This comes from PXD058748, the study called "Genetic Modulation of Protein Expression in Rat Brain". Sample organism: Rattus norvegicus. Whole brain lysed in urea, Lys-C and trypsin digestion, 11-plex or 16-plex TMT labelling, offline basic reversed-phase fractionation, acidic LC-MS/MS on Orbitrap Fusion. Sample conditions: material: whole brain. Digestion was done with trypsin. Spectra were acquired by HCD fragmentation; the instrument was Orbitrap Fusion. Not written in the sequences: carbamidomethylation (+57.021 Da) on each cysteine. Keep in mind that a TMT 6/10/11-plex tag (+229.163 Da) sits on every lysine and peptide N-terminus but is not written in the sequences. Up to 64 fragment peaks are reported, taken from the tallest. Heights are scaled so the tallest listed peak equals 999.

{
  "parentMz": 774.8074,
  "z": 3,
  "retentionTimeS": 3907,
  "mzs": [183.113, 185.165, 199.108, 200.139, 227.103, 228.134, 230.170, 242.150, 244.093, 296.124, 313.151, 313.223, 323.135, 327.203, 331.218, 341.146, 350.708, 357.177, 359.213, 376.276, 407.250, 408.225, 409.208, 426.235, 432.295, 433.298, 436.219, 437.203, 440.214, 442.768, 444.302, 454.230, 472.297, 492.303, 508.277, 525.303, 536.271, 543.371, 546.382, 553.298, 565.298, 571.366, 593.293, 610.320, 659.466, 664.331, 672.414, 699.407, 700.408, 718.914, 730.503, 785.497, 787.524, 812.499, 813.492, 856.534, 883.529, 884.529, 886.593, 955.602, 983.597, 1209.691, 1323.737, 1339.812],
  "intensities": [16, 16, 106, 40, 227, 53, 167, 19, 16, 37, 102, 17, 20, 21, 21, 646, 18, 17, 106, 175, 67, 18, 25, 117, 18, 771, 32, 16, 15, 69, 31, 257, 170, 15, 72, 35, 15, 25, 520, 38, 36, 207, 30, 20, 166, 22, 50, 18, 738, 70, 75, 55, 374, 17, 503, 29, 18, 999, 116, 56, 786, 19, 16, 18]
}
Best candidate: ELVEIAVPENLVGAILGK
Confidence: almost certain
Other candidates: n/a
Modified residues: only the fixed ones
Calculated mass: 2321.3976 Da
Error: +1.2 ppm
Bond coverage: 16 of 17
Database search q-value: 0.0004
Organism: Rattus norvegicus
Neutral mass: 2321.400 Da
Residues the ladder does not order: P8-E9
Marked peaks: {"PE-CO internal": 199.108, "NL-CO internal": 200.139, "PE internal": 227.103, "NL internal": 228.134, "whole tag": 230.170, "GAI internal": 242.150, "EN internal": 244.093, "PEN-H2O internal": 323.135, "NLV internal": 327.203, "a1+": 331.218, "PEN internal": 341.146, "ENL internal": 357.177, "b1+": 359.213, "y1+": 376.276, "y2+": 433.298, "VPEN internal": 440.214, "a2+": 444.302, "PENL internal": 454.230, "b2+": 472.297, "a3+": 543.371, "y3+": 546.382, "PENLV internal": 553.298, "b3+": 571.366, "PENLVG internal": 610.320, "y4+": 659.466, "a4+": 672.414, "b4+": 700.408, "y5+": 730.503, "a5+": 785.497, "y6+": 787.524, "b5+": 813.492, "a6+": 856.534, "b6+": 884.529, "y7+": 886.593, "a7+": 955.602, "b7+": 983.597, "b9+": 1209.691, "b10+": 1323.737, "y11+": 1339.812}